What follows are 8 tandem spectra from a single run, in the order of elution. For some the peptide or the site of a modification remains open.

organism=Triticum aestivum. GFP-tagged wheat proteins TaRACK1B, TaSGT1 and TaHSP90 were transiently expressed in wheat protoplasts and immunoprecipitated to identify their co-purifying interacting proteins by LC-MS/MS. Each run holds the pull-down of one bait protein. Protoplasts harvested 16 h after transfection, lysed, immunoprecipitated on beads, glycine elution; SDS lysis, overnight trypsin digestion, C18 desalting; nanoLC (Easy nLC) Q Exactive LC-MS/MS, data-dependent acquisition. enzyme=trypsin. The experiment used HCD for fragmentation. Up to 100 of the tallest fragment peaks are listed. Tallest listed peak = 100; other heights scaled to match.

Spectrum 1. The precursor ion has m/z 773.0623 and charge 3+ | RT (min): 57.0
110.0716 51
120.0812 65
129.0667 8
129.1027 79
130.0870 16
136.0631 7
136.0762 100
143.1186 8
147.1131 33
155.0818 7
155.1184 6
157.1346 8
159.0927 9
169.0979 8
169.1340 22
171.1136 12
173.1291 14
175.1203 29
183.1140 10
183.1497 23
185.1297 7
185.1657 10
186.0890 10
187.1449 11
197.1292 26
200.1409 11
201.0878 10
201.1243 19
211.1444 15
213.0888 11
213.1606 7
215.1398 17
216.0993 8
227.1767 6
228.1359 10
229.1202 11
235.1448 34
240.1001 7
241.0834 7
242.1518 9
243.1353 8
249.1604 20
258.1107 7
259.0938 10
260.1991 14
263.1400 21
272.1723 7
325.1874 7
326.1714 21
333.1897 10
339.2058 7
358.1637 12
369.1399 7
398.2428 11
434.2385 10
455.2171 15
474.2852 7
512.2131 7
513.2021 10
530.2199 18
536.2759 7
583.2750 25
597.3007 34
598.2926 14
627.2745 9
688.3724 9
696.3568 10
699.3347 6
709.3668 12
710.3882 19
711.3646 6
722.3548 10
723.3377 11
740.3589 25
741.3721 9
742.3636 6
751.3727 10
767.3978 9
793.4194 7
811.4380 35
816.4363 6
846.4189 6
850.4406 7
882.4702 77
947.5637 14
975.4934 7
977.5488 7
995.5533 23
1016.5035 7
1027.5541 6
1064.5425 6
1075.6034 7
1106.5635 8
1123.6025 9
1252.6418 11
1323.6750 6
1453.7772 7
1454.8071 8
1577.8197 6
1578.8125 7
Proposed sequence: QSQAN[+0.9840]PLPVEEQIATIYTGTR
Confidence: 75%
Competing matches: QSQ[+0.9840]ANPLPVEEQIATIYTGTR (20%)
Peak assignments under the best match: Y immonium at 136.0762, y1 at 175.1203, b2 at 216.0993, int. N[+0.9840]PL at 326.1714, y3 at 333.1897, int. VEE at 358.1637, y4 at 434.2385, int. PVEE at 455.2171, b5-H2O at 512.2131, b5-NH3 at 513.2021, b5 at 530.2199, int. PVEEQ at 583.2750, y5 at 597.3007, b6 at 627.2745, int. PVEEQI at 696.3568, y6 at 710.3882, b7-H2O at 722.3548, b7-NH3 at 723.3377, b7 at 740.3589, prec-NH3^3 at 767.3978, y7-H2O at 793.4194, y7 at 811.4380, y8 at 882.4702, y9-H2O at 977.5488, y9 at 995.5533, y10-NH3 at 1106.5635, y10 at 1123.6025, y11 at 1252.6418, y14 at 1577.8197, y14 13C at 1578.8125

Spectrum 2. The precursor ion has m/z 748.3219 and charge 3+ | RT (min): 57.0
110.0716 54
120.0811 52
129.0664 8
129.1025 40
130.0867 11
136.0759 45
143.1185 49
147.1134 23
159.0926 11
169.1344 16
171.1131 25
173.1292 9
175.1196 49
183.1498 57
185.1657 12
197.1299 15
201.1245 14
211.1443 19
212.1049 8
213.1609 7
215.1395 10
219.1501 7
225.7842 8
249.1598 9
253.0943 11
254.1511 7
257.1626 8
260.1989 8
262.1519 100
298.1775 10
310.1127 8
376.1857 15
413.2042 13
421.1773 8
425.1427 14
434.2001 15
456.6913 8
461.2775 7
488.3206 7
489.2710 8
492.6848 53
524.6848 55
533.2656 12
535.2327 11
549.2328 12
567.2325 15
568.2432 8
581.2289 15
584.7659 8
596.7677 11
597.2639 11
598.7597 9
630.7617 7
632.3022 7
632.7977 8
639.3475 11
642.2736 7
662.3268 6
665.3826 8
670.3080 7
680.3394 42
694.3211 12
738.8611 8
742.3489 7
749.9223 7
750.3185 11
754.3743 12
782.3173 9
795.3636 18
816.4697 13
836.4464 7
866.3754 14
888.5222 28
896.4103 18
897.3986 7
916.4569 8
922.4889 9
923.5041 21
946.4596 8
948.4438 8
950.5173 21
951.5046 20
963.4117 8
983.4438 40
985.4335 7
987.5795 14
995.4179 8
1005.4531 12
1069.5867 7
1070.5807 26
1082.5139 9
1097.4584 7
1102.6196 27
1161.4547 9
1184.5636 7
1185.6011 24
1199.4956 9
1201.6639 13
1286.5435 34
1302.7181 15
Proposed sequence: GIM[+15.9949]GYVEEDLVSTDFVGDSR with a potassium ion in place of a proton (+37.956 Da) (unlocalised)
Confidence: 90%
Competing matches: n/a
Peak assignments: F immonium at 120.0811, Y immonium at 136.0759, a2 at 143.1185, b2 at 171.1131, y1 at 175.1196, b3-CH4SO at 254.1511, y2 at 262.1519, y4 at 434.2001, y5 at 533.2656, y6-H2O at 662.3268, y6 at 680.3394, y7 at 795.3636, y8 at 896.4103, y17^2 at 963.4117, y9 at 983.4438, y10 at 1082.5139, b10-CH4SO at 1097.4584, b10 at 1161.4547

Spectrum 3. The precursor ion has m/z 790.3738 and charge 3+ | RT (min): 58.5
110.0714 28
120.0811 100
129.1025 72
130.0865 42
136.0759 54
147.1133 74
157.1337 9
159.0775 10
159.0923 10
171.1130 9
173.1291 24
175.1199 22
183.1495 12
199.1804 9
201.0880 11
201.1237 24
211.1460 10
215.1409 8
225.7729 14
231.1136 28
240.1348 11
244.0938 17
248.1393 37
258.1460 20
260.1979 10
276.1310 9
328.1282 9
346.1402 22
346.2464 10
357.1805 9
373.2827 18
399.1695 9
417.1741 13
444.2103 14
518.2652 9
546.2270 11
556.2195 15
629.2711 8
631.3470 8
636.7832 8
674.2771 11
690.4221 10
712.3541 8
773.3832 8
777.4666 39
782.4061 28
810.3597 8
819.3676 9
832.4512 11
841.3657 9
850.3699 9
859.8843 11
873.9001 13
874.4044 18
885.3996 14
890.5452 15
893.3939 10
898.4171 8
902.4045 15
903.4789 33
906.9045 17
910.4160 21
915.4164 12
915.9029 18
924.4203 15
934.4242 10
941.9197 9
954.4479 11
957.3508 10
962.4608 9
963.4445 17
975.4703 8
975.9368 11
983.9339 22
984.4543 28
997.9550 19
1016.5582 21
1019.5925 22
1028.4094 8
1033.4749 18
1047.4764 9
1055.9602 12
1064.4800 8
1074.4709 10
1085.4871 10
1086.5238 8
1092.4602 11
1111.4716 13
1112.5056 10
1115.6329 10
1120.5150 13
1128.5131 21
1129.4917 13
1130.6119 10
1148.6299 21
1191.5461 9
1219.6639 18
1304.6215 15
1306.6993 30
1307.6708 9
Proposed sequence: unassigned

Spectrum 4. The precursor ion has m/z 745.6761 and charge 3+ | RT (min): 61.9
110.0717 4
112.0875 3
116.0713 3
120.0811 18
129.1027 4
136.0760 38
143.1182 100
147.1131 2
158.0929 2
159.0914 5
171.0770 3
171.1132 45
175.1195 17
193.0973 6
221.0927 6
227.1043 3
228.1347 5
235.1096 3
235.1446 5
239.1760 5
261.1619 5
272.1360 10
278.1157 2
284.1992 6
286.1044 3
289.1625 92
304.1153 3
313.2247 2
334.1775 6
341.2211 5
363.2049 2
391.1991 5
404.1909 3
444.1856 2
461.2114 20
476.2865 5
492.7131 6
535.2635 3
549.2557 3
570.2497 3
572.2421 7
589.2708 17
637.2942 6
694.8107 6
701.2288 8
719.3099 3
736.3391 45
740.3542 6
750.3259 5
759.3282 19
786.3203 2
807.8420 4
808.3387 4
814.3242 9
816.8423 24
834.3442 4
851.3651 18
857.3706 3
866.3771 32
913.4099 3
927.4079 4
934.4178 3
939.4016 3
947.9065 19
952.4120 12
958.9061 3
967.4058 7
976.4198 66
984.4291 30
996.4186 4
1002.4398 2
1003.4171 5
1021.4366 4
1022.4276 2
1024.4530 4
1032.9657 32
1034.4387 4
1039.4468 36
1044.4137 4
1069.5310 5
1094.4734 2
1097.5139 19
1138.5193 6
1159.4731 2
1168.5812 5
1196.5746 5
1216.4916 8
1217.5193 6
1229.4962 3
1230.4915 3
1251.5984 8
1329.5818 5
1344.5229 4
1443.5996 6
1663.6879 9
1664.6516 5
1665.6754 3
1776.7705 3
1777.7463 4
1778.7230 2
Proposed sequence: GILGYVDEDLVSTDFQGDNR plus a sodium ion in place of a proton (+21.982 Da), site not determined
Confidence: 90%
Competing matches: n/a
Peak assignments: R-NH3 immonium at 112.0875, F immonium at 120.0811, Y immonium at 136.0760, a2 at 143.1182, y1-NH3 at 158.0929, b2 at 171.1132, y1 at 175.1195, int. GY-CO at 193.0973, int. GY at 221.0927, y2-NH3 at 272.1360, b3 at 284.1992, int. STD-H2O at 286.1044, y2 at 289.1625, int. STD at 304.1153, a4 at 313.2247, int. LGY at 334.1775, b4 at 341.2211, y3 at 404.1909, y4-NH3 at 444.1856, y4 at 461.2114, y5-NH3 at 572.2421, y5 at 589.2708, y12^2 at 694.8107, y6-NH3 at 719.3099, y6 at 736.3391, y13-H2O^2 at 750.3259, y13^2 at 759.3282, y14-H2O^2 at 807.8420, y14-H2O^2 13C at 808.3387, y14^2 at 816.8423, y7-NH3 at 834.3442, y7 at 851.3651, y15-H2O^2 at 857.3706, y15^2 at 866.3771, y16-NH3^2 at 939.4016, y16^2 at 947.9065, y8 at 952.4120, y17-H2O^2 at 967.4058, y17^2 at 976.4198, b9 at 984.4291, y9-H2O at 1021.4366, y9-NH3 at 1022.4276, y18-NH3^2 at 1024.4530, y18^2 at 1032.9657, y9 at 1039.4468, b10 at 1097.5139, y10 at 1138.5193, a11 at 1168.5812, b11 at 1196.5746, y11 at 1251.5984

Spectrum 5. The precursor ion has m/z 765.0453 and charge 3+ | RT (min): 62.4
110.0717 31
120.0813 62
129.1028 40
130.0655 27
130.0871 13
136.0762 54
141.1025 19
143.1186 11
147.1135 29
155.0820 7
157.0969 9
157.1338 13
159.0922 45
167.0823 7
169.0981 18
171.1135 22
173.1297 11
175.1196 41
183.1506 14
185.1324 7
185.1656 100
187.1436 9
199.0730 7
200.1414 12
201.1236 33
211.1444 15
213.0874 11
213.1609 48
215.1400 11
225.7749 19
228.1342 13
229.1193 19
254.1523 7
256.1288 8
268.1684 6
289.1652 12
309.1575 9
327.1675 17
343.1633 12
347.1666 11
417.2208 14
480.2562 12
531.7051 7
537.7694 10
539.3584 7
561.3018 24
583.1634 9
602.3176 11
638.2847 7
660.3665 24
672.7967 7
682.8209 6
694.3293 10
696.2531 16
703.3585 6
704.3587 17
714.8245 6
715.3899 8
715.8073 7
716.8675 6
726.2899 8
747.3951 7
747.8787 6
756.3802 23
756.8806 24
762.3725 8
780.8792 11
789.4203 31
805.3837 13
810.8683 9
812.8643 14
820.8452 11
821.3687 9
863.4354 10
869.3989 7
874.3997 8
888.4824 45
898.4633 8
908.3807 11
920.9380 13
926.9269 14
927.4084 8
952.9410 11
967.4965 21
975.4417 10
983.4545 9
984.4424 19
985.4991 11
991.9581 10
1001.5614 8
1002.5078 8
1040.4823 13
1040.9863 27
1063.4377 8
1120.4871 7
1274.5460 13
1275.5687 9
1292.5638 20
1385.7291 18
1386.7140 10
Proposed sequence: VIIDQDSDPDATIVEVTLGDR and a sodium ion in place of a proton (+21.982 Da), position not fixed by the fragments
Confidence: 90%
Competing matches: n/a
Peak assignments: y1 at 175.1196, a2 at 185.1656, b2 at 213.1609, y3 at 347.1666, y5 at 561.3018, y6 at 660.3665, y19^3 at 694.3293, y7 at 789.4203, y15^2 at 805.3837, y8 at 888.4824, b8 at 908.3807, y17^2 at 926.9269, y18-H2O^2 at 975.4417, y18^2 at 984.4424, y9 at 1001.5614, y19^2 at 1040.9863, b10 at 1120.4871, b12-H2O at 1274.5460, b12 at 1292.5638, y13 at 1385.7291

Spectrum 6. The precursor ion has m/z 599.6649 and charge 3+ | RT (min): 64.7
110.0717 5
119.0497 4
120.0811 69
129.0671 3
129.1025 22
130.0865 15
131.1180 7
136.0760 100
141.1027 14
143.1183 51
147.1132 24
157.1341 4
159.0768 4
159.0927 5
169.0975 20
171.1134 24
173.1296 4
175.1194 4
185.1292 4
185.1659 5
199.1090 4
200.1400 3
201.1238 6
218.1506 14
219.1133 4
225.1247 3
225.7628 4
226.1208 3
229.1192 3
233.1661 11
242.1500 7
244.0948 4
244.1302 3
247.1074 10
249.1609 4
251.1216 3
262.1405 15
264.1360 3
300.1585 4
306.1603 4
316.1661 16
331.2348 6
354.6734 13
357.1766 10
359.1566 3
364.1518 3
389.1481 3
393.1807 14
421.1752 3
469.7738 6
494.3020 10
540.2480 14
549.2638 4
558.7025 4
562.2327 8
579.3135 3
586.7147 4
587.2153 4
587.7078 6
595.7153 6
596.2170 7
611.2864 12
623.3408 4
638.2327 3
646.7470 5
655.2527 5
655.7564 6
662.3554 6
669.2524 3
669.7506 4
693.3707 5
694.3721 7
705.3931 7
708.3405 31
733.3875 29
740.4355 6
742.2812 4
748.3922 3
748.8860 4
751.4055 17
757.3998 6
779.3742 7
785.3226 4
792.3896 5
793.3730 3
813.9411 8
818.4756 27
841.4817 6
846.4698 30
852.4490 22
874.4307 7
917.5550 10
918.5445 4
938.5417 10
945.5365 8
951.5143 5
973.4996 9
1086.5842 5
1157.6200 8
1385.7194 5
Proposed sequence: not identified

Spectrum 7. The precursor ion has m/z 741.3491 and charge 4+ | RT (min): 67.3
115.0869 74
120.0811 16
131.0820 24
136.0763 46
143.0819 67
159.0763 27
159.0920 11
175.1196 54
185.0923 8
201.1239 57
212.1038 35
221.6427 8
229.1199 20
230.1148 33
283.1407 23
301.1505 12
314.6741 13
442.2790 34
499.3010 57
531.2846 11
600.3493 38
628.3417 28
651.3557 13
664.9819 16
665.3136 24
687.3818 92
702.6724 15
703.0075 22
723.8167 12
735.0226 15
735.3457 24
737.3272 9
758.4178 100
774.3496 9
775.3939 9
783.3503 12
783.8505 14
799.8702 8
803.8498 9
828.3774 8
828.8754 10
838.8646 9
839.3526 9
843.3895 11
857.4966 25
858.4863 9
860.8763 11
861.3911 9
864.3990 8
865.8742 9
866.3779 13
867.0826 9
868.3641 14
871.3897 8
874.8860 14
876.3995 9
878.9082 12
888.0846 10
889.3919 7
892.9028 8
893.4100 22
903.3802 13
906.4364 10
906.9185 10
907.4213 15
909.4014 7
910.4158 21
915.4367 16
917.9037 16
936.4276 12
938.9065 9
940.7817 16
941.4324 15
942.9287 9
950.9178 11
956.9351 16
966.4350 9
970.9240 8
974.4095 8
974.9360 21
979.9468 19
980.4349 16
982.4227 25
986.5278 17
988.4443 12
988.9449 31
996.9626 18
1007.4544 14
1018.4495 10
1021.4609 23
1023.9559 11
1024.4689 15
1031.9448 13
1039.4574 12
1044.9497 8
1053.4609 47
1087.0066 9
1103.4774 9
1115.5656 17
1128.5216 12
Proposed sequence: AASAAGTIM[+15.9949]TLSSWATSSVEEVASTGPGIR, carrying a calcium ion in place of two protons (+37.947 Da) at an undetermined site
Confidence: 90%
Competing matches: n/a
Peak assignments: a2 at 115.0869, b2 at 143.0819, W immonium at 159.0920, y1 at 175.1196, b3-H2O at 212.1038, y4^2 at 221.6427, b3 at 230.1148, b4-H2O at 283.1407, b4 at 301.1505, y4 at 442.2790, y5 at 499.3010, y6 at 600.3493, y7 at 687.3818, y8 at 758.4178, y16^2 at 799.8702, y9 at 857.4966, y17^2 at 892.9028, y18^2 at 936.4276, y19^2 at 979.9468, y10 at 986.5278, y21^2 at 1087.0066

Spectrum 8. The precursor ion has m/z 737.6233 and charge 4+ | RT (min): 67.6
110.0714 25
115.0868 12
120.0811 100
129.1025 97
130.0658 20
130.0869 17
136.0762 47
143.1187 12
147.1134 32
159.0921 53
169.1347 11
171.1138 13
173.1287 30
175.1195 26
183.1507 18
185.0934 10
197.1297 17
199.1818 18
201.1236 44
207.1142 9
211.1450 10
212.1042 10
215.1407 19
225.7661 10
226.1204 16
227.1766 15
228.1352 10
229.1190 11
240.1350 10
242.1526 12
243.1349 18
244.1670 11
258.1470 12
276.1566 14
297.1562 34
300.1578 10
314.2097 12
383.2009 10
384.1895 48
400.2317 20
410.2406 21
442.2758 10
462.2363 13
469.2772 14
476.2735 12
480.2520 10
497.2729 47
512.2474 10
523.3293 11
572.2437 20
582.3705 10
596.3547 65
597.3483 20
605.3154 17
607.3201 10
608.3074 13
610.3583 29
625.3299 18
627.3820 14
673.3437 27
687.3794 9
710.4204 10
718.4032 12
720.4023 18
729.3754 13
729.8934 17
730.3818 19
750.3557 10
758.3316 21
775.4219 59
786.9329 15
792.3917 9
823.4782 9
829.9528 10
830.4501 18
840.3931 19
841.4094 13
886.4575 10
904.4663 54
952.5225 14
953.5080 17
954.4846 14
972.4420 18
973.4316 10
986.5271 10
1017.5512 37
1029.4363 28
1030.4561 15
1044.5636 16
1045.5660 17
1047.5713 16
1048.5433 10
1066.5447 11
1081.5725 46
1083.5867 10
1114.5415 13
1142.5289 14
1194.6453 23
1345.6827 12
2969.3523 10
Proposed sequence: RGDNEWVDGIFSLIDSVD[-18.0106]THIPVPQR
Confidence: 20%
Competing matches: RGDNEWVDGIFSLIDSVDT[-18.0106]HIPVPQR (15%)
Peak assignments under the best match: H immonium at 110.0714, F immonium at 120.0811, W immonium at 159.0921, y1 at 175.1195, int. SLI at 314.2097, y3-NH3 at 383.2009, y3 at 400.2317, b5 at 572.2437, y5 at 596.3547, y11-NH3^2 at 607.3201, y12^2 at 673.3437, y13^2 at 729.8934, b6 at 758.3316, y15^2 at 829.9528, y15^2 13C at 830.4501, b9 at 1029.4363, y9 at 1044.5636, y9 13C at 1045.5660, b10 at 1142.5289, y12 at 1345.6827